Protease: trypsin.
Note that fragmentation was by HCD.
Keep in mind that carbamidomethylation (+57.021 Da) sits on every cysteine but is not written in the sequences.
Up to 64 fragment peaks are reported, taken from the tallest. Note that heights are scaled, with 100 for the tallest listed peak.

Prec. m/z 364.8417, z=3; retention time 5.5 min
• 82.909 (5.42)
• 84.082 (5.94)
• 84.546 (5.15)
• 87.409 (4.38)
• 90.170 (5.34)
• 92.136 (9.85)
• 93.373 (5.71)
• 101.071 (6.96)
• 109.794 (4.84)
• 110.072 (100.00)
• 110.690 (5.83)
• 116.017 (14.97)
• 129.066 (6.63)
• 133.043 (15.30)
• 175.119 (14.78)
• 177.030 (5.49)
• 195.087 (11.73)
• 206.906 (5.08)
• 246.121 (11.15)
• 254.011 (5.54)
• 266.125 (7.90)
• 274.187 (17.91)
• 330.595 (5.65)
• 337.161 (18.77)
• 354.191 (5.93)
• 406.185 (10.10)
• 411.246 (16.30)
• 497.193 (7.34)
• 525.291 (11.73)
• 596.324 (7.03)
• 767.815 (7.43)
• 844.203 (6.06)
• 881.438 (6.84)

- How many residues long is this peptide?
  10 amino acid residues.

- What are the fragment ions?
  175.119 y1, 274.187 y2, 411.246 y3, 525.291 y4, 596.324 y5, 195.087 b2, 266.125 b3, 337.161 b4, 497.193 b5, 101.071 int. GA-CO, 129.066 int. GA, 110.072 imm. H, 133.043 imm. C(cam)

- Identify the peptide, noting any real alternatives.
  HGAACANHVR 0.99

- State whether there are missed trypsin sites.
  It has none.